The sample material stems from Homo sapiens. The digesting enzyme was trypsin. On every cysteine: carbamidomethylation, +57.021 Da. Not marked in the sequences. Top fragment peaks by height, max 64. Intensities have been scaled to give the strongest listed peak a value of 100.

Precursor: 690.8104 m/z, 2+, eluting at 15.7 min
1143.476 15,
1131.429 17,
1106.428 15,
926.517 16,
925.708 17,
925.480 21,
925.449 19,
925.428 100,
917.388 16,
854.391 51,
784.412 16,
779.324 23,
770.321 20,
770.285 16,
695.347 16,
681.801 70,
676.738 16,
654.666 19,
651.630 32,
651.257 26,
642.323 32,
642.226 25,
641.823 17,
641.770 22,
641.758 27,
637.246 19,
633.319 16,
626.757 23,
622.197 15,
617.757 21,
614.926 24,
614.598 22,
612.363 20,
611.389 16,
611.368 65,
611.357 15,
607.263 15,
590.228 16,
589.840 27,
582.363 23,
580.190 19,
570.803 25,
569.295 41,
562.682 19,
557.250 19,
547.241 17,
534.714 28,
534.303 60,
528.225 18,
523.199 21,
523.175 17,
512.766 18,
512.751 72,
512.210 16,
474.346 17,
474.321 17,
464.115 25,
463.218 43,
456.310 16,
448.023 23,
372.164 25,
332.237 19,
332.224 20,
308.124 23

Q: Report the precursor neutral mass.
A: 1379.606 Da, the result of (m/z minus 1.00728) times 2.

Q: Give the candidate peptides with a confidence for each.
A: Y(+79.97)IVAY(+79.97)HAAGKK
Confidence in the match: 99%

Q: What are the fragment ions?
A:
y8^2	463.218
y9^2	512.751
y10^2	569.295
y6	611.357
b10^2	617.757
precursor-H3PO4^2	641.823
precursor-H2O^2	681.801
y7	854.391
y8	925.428

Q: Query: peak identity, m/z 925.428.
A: You are looking at y8 at m/z 925.428, which corresponds to the last 8 residues (AYHAAGKK), charge 1+.

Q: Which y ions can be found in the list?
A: y6, y7, y8, y9 and y10.

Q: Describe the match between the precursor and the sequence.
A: m/z (calc) = 690.8093; error = +1.6 ppm.